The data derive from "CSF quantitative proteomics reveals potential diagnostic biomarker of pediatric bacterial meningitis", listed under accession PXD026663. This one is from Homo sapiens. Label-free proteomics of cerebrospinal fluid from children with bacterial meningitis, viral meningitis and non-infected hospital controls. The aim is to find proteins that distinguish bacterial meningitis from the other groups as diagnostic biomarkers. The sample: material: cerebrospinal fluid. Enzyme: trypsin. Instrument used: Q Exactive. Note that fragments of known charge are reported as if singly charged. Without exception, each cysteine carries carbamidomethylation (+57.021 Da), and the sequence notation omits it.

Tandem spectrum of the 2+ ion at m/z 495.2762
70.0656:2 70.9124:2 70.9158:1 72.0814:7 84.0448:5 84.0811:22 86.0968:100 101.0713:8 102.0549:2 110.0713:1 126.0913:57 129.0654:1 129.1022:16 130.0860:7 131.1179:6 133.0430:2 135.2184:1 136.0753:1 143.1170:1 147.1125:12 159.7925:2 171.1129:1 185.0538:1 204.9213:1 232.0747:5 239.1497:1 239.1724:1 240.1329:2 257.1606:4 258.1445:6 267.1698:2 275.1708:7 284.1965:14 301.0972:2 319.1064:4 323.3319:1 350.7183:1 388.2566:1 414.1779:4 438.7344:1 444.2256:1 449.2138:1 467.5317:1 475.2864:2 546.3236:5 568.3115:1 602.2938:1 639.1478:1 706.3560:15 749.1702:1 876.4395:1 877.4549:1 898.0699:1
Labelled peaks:
mz,ion
147.1125,y(1) +K
275.1708,y(2) +Q
388.2566,y(3) +L
258.1445,b(2) +KE
602.2938,b(5) +LCA
129.1022,y(1)-H2O
130.0860,y(1)-NH3
257.1606,y(2)-H2O
240.1329,b(2)-H2O
84.0448,E-H2O immonium
84.0811,K-NH3 immonium
86.0968,L/I immonium
101.0713,Q immonium
102.0549,E immonium
133.0430,C(cam) immonium
Top hit: KELCALQK [0.95]
Mods: only the fixed ones
Molecular formula: C42H76N12O13S
Calculated monoisotopic mass: 988.5376 Da
Explained intensity: 56%
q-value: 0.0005
Source protein: Homeobox protein Nkx-2.5 (NKX2-5, P52952)
Species: Homo sapiens
Neutral mass: 988.538 Da